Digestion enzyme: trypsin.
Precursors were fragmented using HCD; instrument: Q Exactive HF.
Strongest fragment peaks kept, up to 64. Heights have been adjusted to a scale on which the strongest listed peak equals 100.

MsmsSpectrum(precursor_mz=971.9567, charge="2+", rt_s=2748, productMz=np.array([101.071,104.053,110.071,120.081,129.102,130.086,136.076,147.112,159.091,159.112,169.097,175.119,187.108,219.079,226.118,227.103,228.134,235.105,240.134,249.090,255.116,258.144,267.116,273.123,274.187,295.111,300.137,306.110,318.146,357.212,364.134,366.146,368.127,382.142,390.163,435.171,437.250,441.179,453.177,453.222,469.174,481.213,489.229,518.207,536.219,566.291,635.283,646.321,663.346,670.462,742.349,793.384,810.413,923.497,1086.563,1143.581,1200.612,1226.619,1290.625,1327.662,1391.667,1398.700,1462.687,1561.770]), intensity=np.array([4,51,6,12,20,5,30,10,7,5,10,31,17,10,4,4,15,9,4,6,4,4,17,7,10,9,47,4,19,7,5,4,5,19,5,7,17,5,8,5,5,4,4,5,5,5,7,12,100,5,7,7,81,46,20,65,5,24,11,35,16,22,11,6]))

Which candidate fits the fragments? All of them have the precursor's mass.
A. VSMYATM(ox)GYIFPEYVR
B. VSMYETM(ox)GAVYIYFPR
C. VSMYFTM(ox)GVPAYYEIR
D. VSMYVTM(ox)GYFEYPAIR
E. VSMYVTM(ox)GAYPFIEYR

Final answer: A, VSMYATM(ox)GYIFPEYVR.

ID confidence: confident
Peaks accounted for:
663.346  y5+
810.413  y6+
1143.581  y9+
104.053  imm M
300.137  b3-H2O+
923.497  y7+
1327.662  y11-CH4SO+
175.119  y1+
136.076  imm Y
1226.619  y10-CH4SO+
1398.700  y12-CH4SO+
1086.563  y8+
382.142  internal SMY
318.146  b3+
437.250  y3+
187.108  b2+
267.116  internal MY-CO
1391.667  y11+
646.321  y5-NH3+
120.081  imm F
1290.625  y10+
219.079  internal SM
274.187  y2+
169.097  b2-H2O+
235.105  internal YA
295.111  internal MY
453.177  internal SMYA
793.384  y6-NH3+
635.283  b6-H2O+
1561.770  y13-CH4SO+
249.090  internal TM(ox)
368.127  internal M(ox)GY
566.291  y4+
159.112  a2+
364.134  internal SMY-H2O
469.174  internal TM(ox)GY
390.163  internal PEY
227.103  internal PE
481.213  b4+
366.146  internal MYA
306.110  internal TM(ox)G